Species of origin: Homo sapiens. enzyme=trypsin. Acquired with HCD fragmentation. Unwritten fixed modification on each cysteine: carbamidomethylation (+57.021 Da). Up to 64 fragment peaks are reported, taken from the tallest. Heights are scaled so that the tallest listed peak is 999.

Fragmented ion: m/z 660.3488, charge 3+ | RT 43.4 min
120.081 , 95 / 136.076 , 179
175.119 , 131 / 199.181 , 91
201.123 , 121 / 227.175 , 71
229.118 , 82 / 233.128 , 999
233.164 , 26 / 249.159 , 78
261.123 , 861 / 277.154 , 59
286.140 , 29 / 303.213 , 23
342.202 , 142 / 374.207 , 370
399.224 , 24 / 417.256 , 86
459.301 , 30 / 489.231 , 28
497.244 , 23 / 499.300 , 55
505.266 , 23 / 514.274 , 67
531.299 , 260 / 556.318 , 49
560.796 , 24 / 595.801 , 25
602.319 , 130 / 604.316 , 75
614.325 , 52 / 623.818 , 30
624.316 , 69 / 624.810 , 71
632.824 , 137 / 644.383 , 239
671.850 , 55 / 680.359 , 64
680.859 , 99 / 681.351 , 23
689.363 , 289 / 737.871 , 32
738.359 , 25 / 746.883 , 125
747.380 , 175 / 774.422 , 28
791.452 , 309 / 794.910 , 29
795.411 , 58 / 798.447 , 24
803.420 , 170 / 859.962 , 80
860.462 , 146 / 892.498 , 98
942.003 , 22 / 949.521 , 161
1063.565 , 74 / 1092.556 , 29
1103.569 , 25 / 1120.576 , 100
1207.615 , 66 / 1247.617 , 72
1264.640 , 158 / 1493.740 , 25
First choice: PYIIDLGSGNGTFLNNKR [99%]
Modifications: none
Theoretical neutral mass: 1978.0272 Da
Mass error: -1.3 ppm
Intensity explained: 92%
Cleavages seen: 16 of 17
From protein: Smad nuclear-interacting protein 1 (SNIP1, Q8TAD8)
Species: Homo sapiens
Measured neutral mass: 1978.025 Da
Residues whose order the peaks leave open: P1-Y2
Fragment annotation: 175.119 is y1; 303.213 is y2; 417.256 is y3; 531.299 is y4; 644.383 is y5; 791.452 is y6; 892.498 is y7; 949.521 is y8; 1063.565 is y9; 1120.576 is y10; 560.796 is y10^2+; 1207.615 is y11; 604.316 is y11^2+; 1264.640 is y12; 632.824 is y12^2+; 689.363 is y13^2+; 746.883 is y14^2+; 803.420 is y15^2+; 859.962 is y16^2+; 261.123 is b2; 374.207 is b3; 602.319 is b5; 514.274 is y4-17; 774.422 is y6-17; 595.801 is y11-17^2+; 1247.617 is y12-17; 623.818 is y12-18^2+; 624.316 is y12-17^2+; 680.359 is y13-18^2+; 737.871 is y14-18^2+; 738.359 is y14-17^2+; 794.910 is y15-17^2+; 233.128 is a2; 199.181 is int II-28; 201.123 is int ID-28; 227.175 is int II; 229.118 is int ID; 249.159 is int YI-28; 277.154 is int YI; 286.140 is int DLG; 342.202 is int IID; 399.224 is int IDLG; 505.266 is int YIID; 120.081 is imm(F); 136.076 is imm(Y); 680.859 is y13-18^2+ M+1; 747.380 is y14^2+ M+1; 860.462 is y16^2+ M+1